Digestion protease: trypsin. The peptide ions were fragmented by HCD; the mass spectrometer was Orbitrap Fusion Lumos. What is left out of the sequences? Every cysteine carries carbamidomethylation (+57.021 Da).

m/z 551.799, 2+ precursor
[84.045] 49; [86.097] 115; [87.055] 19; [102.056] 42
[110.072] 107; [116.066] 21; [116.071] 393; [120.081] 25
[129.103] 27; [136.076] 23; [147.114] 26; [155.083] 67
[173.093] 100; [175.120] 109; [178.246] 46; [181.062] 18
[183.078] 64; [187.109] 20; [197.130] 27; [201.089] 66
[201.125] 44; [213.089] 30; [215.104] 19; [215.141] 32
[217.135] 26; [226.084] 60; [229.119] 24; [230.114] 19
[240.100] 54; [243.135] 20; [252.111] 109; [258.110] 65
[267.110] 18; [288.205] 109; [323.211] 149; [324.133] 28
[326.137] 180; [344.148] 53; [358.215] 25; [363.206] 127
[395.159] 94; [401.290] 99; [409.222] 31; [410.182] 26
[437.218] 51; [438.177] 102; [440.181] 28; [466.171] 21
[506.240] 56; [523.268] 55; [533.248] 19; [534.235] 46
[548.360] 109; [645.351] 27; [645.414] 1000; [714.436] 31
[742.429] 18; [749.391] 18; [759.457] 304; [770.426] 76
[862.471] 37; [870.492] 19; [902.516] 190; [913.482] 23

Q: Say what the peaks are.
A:
mz,ion
175.12,y1 +R
288.21,y2 +L
401.29,y3 +L
548.36,y4 +F
645.41,y5 +P
323.21,y5²⁺
759.46,y6 +N
902.52,y7 +E[Methyl]
201.09,b2 +EA
344.15,b3 +E[Methyl]
742.43,y6-NH3
183.08,b2-H2O
326.14,b3-H2O
440.18,b4-H2O
102.06,a1
173.09,a2
187.11,internal AE[Methyl]-CO
215.10,internal AE[Methyl]
230.11,internal E[Methyl]N-CO
240.10,internal E[Methyl]N-H2O
258.11,internal E[Methyl]N
358.22,internal PFL
84.05,imm(E-H2O)
86.10,imm(L/I)
87.06,imm(N)
120.08,imm(F)

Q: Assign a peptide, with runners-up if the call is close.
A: EAE[Methyl]NPFLLR
Match confidence: 0.90
Alternative assignments: none in contention

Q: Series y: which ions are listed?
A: y1, y2, y3, y4, y5, y6 and y7.

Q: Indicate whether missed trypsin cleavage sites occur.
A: No site was missed.